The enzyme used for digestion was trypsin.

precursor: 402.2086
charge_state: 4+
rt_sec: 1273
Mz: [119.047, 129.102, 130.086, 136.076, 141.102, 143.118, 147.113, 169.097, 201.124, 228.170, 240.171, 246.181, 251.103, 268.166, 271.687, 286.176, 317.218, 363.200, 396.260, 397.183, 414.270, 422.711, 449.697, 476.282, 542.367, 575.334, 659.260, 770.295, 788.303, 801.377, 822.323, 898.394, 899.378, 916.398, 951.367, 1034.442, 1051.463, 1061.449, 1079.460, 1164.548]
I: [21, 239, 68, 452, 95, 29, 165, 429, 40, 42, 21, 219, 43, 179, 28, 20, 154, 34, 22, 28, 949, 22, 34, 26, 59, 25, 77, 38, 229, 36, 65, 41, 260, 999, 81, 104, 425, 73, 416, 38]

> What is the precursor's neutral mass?
Evaluating 4 × (m/z − 1.00728) gives 1604.805 Da.

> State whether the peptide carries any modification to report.
No modifications to list.

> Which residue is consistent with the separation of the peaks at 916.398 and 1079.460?
The interval measures 163.062 and matches tyrosine (Y), residue mass 163.063.

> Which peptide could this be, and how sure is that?
KEEREEDYLPAVK
Probability correct: 99%
Could also be: nothing close

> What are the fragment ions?
y_1-H2O at 129.10 | y_1-NH3 at 130.09 | imm(Y) at 136.08 | int. PA-CO at 141.10 | y_1 at 147.11 | int. PA at 169.10 | y_2-H2O at 228.17 | y_2 at 246.18 | int. PAV at 268.17 | y_3 at 317.22 | y_4-H2O at 396.26 | y_4 at 414.27 | b_7-H2O^2 at 449.70 | b_6 at 801.38 | b_7-H2O at 898.39 | b_7-NH3 at 899.38 | b_7 at 916.40 | a_8 at 1051.46 | b_8-H2O at 1061.45 | b_8 at 1079.46

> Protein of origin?
Nuclear segregation protein (SMACR_01685, A0A8S9A1Y0), residues 351 to 363.

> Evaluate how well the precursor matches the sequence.
Compared with the calculated m/z (402.2084), the error amounts to +0.4 ppm.

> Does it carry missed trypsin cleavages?
2 missed, following K1 and R4.

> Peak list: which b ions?
b6, b7 and b8.